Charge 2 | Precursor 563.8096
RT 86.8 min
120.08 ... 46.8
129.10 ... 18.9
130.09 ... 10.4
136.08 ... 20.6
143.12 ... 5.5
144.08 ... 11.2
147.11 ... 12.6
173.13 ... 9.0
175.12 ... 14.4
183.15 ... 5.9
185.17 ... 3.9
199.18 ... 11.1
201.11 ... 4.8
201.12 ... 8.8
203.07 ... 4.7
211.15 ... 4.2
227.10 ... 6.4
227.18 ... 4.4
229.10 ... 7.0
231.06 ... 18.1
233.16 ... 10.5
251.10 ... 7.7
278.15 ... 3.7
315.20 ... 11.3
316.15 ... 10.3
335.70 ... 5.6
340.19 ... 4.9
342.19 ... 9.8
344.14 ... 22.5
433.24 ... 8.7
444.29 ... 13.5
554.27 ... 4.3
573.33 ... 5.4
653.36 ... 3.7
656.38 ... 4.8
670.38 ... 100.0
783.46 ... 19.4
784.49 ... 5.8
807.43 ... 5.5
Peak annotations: y1 +R 175.12 | y4 +LGV 444.29 | y5 +E 573.33 | y6 +P 670.38 | y6++ 335.70 | y7 +L 783.46 | b2 +DD 231.06 | b3 +I 344.14 | b5 +LP 554.27 | y6-NH3 653.36 | a2 203.07 | a3 316.15 | internal IL-CO 199.18 | internal PE 227.10 | internal IL 227.18
Shortlist:
1) DDILPELGVR | very high
Chemical formula: C49H83N13O17
Monoisotopic mass: 1125.6030 Da
Precursor mass error: +1.5 ppm
Stretches of unproven order: L7-V9

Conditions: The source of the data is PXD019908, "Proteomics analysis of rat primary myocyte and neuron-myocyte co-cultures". The biological source of the sample is Rattus norvegicus. The study asks how sympathetic neurons affect cardiomyocyte network dynamics and conduction, using neonatal rat cardiomyocyte monocultures and sympathetic stellate neuron–cardiomyocyte co-cultures. Label-free proteomics compared co-cultures with myocyte monocultures. Only the co-culture runs are in this set. Conditions of this sample: material: neonatal cardiomyocyte and sympathetic neuron co-culture cells; treatment: co-culture with sympathetic stellate neurons. For digestion, trypsin was used. Which instrument? Q Exactive.